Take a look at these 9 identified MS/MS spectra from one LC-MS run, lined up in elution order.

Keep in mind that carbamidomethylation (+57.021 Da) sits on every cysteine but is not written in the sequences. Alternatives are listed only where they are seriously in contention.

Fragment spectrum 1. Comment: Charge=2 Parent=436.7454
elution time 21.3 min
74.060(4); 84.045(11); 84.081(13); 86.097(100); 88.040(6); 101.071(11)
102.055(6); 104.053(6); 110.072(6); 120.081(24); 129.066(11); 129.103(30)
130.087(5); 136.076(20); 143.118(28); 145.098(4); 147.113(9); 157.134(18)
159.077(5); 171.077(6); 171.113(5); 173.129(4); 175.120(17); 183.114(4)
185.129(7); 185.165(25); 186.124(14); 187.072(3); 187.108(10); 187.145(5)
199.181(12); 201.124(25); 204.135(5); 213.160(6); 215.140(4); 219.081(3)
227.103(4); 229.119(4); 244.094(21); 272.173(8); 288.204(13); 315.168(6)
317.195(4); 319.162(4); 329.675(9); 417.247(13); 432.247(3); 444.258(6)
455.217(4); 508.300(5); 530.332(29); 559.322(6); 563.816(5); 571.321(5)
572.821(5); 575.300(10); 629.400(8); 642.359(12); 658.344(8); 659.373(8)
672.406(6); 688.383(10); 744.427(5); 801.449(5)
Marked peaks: 84.045 -> imm. E-H2O, 86.097 -> imm. L/I, 88.040 -> imm. D, 101.071 -> a2+, 102.055 -> imm. E, 129.066 -> b2+, 175.120 -> y1+, 244.094 -> b3+, 288.204 -> y2+, 417.247 -> y3+, 530.332 -> y4+, 629.400 -> y5+, 744.427 -> y6+, 801.449 -> y7+
Possible peptides:
1) AGDVIEIR, probability 0.99
Formula: C37H65N11O13
Cleavages seen: 7 of 7
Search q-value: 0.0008
Precursor neutral mass: 871.476 Da

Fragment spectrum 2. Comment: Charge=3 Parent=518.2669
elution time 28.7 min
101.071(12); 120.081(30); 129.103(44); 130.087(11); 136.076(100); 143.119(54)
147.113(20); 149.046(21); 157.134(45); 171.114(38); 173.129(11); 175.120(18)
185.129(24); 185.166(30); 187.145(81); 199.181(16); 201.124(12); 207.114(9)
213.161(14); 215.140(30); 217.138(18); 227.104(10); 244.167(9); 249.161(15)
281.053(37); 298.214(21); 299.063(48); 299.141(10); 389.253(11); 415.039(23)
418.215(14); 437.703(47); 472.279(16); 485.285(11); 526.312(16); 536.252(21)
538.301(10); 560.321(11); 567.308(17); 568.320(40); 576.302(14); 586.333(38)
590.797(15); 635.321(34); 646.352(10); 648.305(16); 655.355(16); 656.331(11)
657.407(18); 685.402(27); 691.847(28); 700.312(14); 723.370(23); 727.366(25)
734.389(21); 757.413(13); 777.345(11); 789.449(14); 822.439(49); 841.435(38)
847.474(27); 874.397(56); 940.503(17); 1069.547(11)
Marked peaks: 101.071 -> imm. Q, 143.119 -> a2+, 171.114 -> b2+, 175.120 -> y1+, 389.253 -> y3+, 526.312 -> y4+, 590.797 -> y9-NH3++, 655.355 -> y5+, 656.331 -> y10++, 691.847 -> y11++, 727.366 -> y12++, 841.435 -> y6+, 940.503 -> y7+, 1069.547 -> y8+
Possible peptides:
1) VAANQEVWEHTLR, probability 0.99
Formula: C68H105N21O21
Cleavages seen: 10 of 12
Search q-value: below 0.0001
Precursor neutral mass: 1551.779 Da

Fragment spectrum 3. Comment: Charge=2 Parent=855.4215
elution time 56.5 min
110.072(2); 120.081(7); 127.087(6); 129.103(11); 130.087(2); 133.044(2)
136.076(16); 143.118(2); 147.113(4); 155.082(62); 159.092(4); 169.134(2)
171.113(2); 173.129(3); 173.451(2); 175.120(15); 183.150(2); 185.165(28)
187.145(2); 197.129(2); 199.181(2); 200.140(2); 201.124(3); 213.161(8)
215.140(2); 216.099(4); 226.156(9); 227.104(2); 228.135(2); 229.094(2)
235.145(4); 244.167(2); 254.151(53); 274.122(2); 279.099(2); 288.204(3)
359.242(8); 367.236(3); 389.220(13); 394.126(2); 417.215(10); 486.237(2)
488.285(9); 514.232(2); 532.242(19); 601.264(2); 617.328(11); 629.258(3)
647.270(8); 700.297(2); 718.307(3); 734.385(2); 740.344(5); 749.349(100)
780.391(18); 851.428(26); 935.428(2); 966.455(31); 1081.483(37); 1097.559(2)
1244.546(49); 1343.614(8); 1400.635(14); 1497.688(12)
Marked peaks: 127.087 -> internal PG-CO, 136.076 -> imm. Y, 155.082 -> internal PG, 169.134 -> internal VP-CO, 175.120 -> y1+, 185.165 -> a2+, 197.129 -> internal VP, 213.161 -> b2+, 254.151 -> internal VPG, 279.099 -> internal YD, 288.204 -> y2+, 359.242 -> y3+, 367.236 -> b4+, 394.126 -> internal YDD, 417.215 -> y7-H2O++, 488.285 -> y4+, 532.242 -> y9-H2O++, 617.328 -> y5+, 647.270 -> internal PGVYDD, 740.344 -> y13-H2O++, 749.349 -> y13++, 780.391 -> y6+, 851.428 -> y7+, 966.455 -> y8+, 1081.483 -> y9+, 1244.546 -> y10+, 1343.614 -> y11+, 1400.635 -> y12+, 1497.688 -> y13+
Possible peptides:
1) LVPGVYDDAYEEALR, probability 0.99
Formula: C77H116N18O26
Cleavages seen: 13 of 14
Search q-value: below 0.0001
Precursor neutral mass: 1708.828 Da

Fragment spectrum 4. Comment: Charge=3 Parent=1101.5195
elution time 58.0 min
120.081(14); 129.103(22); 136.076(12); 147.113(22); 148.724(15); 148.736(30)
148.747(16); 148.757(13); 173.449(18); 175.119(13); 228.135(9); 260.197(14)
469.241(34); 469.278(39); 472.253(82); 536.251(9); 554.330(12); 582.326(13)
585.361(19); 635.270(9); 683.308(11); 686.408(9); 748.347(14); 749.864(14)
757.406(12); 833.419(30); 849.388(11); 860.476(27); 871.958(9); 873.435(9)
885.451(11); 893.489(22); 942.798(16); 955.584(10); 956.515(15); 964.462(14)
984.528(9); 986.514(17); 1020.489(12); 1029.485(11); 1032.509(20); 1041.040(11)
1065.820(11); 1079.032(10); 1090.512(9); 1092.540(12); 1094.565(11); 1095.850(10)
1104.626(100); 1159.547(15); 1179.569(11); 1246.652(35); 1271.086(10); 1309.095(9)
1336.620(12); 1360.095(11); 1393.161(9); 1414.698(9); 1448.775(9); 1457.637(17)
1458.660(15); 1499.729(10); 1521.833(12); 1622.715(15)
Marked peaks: 120.081 -> imm. F, 129.103 -> y1-H2O+, 147.113 -> y1+, 260.197 -> y2+, 585.361 -> y5+, 686.408 -> y6+, 871.958 -> y15++, 1079.032 -> y19++, 1095.850 -> prec-NH3+++, 1271.086 -> y22++
Possible peptides:
1) FAGLMIESHCSPDDAWSDKNQQVTPEVLK, probability 0.90
Formula: C143H220N38O48S2
Cleavages seen: 7 of 28
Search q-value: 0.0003
Precursor neutral mass: 3301.537 Da

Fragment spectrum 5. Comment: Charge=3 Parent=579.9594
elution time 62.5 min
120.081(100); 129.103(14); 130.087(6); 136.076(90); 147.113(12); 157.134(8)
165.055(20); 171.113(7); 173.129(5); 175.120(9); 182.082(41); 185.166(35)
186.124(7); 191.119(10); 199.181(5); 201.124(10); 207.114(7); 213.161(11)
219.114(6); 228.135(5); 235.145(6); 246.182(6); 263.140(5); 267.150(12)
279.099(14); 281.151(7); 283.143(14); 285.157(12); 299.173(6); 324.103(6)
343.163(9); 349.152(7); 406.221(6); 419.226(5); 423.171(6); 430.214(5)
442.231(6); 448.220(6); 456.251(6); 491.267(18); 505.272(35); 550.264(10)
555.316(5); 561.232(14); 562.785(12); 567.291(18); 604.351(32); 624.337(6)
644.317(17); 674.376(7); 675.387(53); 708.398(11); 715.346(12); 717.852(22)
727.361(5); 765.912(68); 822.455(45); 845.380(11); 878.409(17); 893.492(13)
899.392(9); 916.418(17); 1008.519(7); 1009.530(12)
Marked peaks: 120.081 -> imm. F, 129.103 -> y1-H2O+, 130.087 -> y1-NH3+, 136.076 -> imm. Y, 147.113 -> y1+, 171.113 -> b2+, 191.119 -> internal AF-CO, 219.114 -> internal AF, 228.135 -> internal IN, 246.182 -> y2+, 279.099 -> internal YD, 283.143 -> internal PGQ, 285.157 -> b3+, 299.173 -> internal AIN, 349.152 -> internal GQY, 430.214 -> internal AINM, 491.267 -> y4+, 550.264 -> b6-NH3+, 561.232 -> internal PGQYD, 567.291 -> b6+, 604.351 -> y5+, 675.387 -> y6+, 727.361 -> y13++, 822.455 -> y7+, 845.380 -> b8+, 893.492 -> y8+, 899.392 -> b9-NH3+, 916.418 -> b9+, 1008.519 -> y9+
Possible peptides:
1) LGNPGQYDAFAINMVK, probability 0.99
Formula: C78H120N20O23S
Cleavages seen: 11 of 15
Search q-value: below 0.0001
Precursor neutral mass: 1736.856 Da

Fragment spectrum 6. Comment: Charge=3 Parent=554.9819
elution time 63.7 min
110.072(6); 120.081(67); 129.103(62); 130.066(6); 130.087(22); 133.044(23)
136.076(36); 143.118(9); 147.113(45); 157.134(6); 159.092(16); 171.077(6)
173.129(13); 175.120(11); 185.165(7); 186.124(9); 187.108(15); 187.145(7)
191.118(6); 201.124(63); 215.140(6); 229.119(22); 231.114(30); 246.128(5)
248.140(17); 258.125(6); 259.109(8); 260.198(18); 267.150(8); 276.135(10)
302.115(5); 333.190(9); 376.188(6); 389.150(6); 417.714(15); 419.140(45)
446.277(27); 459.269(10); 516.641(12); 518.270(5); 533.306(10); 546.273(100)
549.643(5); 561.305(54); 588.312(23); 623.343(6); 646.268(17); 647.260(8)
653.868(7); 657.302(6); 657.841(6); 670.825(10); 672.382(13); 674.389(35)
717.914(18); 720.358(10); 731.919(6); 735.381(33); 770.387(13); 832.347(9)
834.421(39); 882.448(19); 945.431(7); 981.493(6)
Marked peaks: 129.103 -> y1-H2O+, 130.087 -> y1-NH3+, 136.076 -> imm. Y, 147.113 -> y1+, 173.129 -> y3++, 201.124 -> a2+, 229.119 -> b2+, 516.641 -> y13+++, 623.343 -> y5+, 653.868 -> y11++, 717.914 -> y12++
Possible peptides:
1) DIKEEALKLYDVVK, probability 0.90
Formula: C76H127N17O24
Cleavages seen: 6 of 13
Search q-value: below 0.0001
Precursor neutral mass: 1661.924 Da

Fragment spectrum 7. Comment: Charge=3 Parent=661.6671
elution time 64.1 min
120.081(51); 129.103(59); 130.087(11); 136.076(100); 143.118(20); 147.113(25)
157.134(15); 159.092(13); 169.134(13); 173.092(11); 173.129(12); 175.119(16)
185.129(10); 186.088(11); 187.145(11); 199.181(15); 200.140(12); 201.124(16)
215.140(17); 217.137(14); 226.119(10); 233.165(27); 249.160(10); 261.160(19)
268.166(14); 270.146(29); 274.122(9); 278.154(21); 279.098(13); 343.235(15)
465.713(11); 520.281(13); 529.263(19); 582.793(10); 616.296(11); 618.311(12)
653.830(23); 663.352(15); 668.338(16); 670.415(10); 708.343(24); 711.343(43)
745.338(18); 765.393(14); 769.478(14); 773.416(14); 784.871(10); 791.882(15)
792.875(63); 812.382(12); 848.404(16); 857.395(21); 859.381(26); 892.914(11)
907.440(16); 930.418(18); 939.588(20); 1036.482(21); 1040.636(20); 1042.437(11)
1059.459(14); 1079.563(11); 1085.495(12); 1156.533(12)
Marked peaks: 159.092 -> imm. W, 175.119 -> y1+, 270.146 -> b3-H2O+, 791.882 -> y13++, 812.382 -> y6+, 1085.495 -> y8+, 1156.533 -> y9+
Possible peptides:
1) SSLLNAQLACIANWHER, probability 0.90
Formula: C85H135N27O26S
Cleavages seen: 5 of 16
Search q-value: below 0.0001
Precursor neutral mass: 1981.979 Da
Further peaks fit a co-eluting peptide: DKGDLSENAEYDAAKEAQGMLEMK (4+, m/z 661.55): 147.113 -> y1+, 278.154 -> y2+, 520.281 -> y4+, 529.263 -> b5+, 616.296 -> b6+, 708.343 -> y6+, 745.338 -> b7+, 859.381 -> b8+, 907.440 -> y8+, 930.418 -> b9+, 1036.482 -> y9+, 1059.459 -> b10+

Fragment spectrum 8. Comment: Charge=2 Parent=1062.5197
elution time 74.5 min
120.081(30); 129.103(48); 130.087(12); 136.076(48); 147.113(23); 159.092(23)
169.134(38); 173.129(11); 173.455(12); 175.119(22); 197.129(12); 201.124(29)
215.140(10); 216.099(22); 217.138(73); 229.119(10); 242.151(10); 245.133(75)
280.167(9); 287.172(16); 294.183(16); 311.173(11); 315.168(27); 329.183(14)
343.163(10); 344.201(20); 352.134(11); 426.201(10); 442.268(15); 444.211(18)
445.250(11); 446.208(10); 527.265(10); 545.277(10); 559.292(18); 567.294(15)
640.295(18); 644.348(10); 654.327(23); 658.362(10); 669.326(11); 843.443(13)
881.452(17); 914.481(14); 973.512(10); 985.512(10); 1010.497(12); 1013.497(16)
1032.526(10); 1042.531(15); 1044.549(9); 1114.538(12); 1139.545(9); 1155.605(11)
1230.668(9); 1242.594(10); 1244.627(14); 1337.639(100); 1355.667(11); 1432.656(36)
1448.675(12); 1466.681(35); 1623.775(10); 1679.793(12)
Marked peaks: 120.081 -> imm. F, 129.103 -> y1-H2O+, 130.087 -> y1-NH3+, 147.113 -> y1+, 159.092 -> imm. W, 173.129 -> internal VT-CO, 201.124 -> internal VT, 216.099 -> internal TGG, 217.138 -> a2+, 229.119 -> internal VE, 245.133 -> b2+, 294.183 -> y2+, 315.168 -> internal NLS, 343.163 -> internal GGVE, 344.201 -> b3+, 444.211 -> internal ENLS, 445.250 -> b4+, 559.292 -> b6+, 567.294 -> y4+, 654.327 -> y5+, 658.362 -> b7+, 669.326 -> y11++, 881.452 -> y7+, 985.512 -> b10+, 1010.497 -> y8+, 1114.538 -> b11+, 1139.545 -> y9+, 1337.639 -> y11+, 1448.675 -> y12-H2O+, 1466.681 -> y12+, 1679.793 -> y15+
Possible peptides:
1) IMVTGGVEPTEENLSSWFK, probability 0.99
Formula: C95H146N22O31S
Cleavages seen: 13 of 18
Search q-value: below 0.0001
Precursor neutral mass: 2123.025 Da

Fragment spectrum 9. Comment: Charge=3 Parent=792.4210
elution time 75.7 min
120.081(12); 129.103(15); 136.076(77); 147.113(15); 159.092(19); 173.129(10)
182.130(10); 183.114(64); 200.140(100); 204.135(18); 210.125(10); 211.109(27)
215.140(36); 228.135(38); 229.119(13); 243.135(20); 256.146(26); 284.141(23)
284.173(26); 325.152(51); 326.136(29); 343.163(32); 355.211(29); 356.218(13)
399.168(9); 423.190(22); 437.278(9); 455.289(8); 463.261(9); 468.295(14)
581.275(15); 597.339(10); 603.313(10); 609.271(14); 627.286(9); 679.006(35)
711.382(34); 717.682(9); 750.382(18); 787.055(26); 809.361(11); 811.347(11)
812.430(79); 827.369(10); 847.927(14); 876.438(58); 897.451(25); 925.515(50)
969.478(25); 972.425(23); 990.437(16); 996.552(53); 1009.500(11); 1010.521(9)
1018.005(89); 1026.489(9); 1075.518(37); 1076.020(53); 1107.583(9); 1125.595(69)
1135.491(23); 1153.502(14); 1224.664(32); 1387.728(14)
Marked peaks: 120.081 -> imm. F, 129.103 -> y1-H2O+, 147.113 -> y1+, 204.135 -> y2+, 215.140 -> a2+, 243.135 -> b2+, 356.218 -> b3+, 437.278 -> b4-H2O+, 455.289 -> b4+, 603.313 -> y6+, 750.382 -> y7+, 897.451 -> y8+, 1010.521 -> y18++, 1026.489 -> y9+
Possible peptides:
1) EIIVLKPAELDQEFFDNAVGK, probability 0.90
Formula: C109H171N25O34
Cleavages seen: 9 of 20
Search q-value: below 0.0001
Precursor neutral mass: 2374.241 Da
Further peaks fit a co-eluting peptide: QVDPWGGSYYVEALTNEIAHK (3+, m/z 793.05): 228.135 -> b2+, 284.173 -> y2+, 343.163 -> b3+, 355.211 -> y3+, 468.295 -> y4+, 597.339 -> y5+, 711.382 -> y6+, 812.430 -> y7+, 827.369 -> b8+, 925.515 -> y8+, 990.437 -> b9+, 996.552 -> y9+, 1125.595 -> y10+, 1153.502 -> b10+, 1224.664 -> y11+, 1387.728 -> y12+

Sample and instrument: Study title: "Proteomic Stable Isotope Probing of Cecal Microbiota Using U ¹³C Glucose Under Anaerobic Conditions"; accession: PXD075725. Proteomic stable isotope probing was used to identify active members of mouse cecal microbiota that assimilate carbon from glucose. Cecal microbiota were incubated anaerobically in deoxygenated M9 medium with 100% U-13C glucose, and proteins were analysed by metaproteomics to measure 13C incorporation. Recorded for this sample: organism: mouse cecal microbiota; treatment: 100% U-13C glucose labelling; medium: deoxygenated M9 medium with 0.3 g/L sodium thioglycolate; setting: anaerobic incubation. Proteins were cut into peptides with trypsin. How were the spectra acquired? On Orbitrap Fusion Lumos, using HCD.